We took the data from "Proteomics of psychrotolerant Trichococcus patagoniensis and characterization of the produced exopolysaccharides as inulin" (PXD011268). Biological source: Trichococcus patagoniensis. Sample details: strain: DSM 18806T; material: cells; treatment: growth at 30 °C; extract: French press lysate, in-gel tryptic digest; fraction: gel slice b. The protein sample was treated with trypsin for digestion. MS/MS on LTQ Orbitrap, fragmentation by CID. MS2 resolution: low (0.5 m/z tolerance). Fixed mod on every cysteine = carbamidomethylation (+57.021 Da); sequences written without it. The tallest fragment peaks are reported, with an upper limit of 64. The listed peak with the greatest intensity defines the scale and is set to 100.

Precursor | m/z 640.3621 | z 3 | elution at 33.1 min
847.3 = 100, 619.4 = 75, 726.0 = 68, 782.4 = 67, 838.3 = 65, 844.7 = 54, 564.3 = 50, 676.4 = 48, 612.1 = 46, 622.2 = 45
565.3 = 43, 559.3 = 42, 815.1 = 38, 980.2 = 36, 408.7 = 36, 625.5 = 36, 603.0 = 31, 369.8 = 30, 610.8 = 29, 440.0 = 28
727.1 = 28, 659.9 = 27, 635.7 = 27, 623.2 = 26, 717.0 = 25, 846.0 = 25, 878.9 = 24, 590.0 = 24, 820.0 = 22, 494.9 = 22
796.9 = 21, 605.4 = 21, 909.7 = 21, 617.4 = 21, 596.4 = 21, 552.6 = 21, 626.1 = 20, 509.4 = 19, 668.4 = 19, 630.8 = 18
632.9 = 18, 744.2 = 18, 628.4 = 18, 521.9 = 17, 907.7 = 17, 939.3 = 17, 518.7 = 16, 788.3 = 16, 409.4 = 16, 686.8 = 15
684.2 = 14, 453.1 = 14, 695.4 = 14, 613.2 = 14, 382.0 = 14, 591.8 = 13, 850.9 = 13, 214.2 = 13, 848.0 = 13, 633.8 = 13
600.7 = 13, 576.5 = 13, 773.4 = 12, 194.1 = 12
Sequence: LLEIVDKKTPM(+15.99)LEAFR (almost certain, 99%)
Formula: C87H147N21O25S; Precursor mass error: +2.4 ppm; Intensity explained: 19%; Measured neutral mass: 1918.064 Da
Labelled peaks:
y(15)³⁺: 603.0
y(5)-H2O: 617.4
y(11)²⁺: 676.4
y(12)²⁺: 726.0
y(6): 782.4
y(14)²⁺: 847.3